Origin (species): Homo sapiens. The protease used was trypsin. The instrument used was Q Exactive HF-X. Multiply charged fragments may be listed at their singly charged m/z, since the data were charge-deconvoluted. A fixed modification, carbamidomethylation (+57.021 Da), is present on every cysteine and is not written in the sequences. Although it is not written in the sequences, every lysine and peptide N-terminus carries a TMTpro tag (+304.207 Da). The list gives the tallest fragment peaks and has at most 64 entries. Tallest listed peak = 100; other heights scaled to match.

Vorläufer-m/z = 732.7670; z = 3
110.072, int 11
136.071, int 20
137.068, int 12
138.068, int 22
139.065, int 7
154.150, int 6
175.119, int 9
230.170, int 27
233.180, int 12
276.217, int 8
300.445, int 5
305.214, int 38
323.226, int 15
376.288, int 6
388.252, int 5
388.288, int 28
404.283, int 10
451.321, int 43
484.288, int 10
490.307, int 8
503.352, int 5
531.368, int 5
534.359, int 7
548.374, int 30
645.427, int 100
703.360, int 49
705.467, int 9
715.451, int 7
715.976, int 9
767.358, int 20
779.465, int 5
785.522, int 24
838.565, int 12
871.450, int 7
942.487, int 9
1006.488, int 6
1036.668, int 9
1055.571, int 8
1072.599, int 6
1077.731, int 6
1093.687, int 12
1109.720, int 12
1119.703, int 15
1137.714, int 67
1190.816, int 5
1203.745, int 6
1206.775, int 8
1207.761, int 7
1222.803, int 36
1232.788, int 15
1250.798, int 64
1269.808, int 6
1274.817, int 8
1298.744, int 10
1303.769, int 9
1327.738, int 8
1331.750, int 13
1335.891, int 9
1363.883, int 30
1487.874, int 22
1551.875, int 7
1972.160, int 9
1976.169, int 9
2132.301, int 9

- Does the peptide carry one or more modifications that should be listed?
  Yes. Mods: oxidation on M1.

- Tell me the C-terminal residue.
  K (lysine).

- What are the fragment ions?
  451.321 (y1 +K); 548.374 (y2 +P); 645.427 (y3 +P); 1077.731 (y4 +K); 1190.816 (y5 +L); 767.358 (b4); 1006.488 (b7 +PAA); 1551.875 (b9 +LK); 703.360 (b4-CH4SO); 871.450 (b6-CH4SO); 942.487 (b7-CH4SO); 1055.571 (b8-CH4SO); 1487.874 (b9-CH4SO); 785.522 (PAALK internal); 305.214 (whole tag)

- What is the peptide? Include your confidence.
  - M[+15.9949]AEDPAALKPPK	near certain, 99%

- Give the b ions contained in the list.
  b4, b7 and b9.

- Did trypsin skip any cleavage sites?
  There are none.

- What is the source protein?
  Putative monooxygenase p33MONOX (KIAA1191, Q96A73), residues 263 to 274.